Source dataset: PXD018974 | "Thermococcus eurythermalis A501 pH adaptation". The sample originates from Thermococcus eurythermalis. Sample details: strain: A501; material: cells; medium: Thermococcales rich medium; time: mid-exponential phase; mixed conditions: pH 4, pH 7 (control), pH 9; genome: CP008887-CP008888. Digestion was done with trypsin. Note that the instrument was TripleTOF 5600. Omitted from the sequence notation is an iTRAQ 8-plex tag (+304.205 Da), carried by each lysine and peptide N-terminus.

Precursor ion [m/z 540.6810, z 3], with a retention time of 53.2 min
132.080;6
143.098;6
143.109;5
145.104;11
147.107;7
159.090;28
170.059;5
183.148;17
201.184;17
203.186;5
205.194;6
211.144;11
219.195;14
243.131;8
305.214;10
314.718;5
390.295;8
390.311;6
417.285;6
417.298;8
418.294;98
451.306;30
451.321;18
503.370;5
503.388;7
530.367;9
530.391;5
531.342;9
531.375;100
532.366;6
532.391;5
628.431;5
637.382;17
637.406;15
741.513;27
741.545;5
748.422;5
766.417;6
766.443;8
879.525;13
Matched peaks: 451.321 -> y1, 637.406 -> y2, 766.443 -> y3, 879.525 -> y4, 418.294 -> b1, 531.375 -> b2, 628.431 -> b3, 741.513 -> b4, 748.422 -> y3-H2O, 390.295 -> a1, 503.388 -> a2, 183.148 -> int IP-CO, 211.144 -> int IP, 243.131 -> int LE, 159.090 -> imm W, 305.214 -> tag ion
Possible sequences:
  LIPILEWK	99%
Modified residues: only the fixed ones | Elemental formula: C65[13C]14H130N16[15N]2O17 | Calculated monoisotopic mass: 1619.0272 Da | Error: -3.7 ppm | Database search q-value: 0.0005 | Taxon: Thermococcus eurythermalis | Order not shown by the fragments: none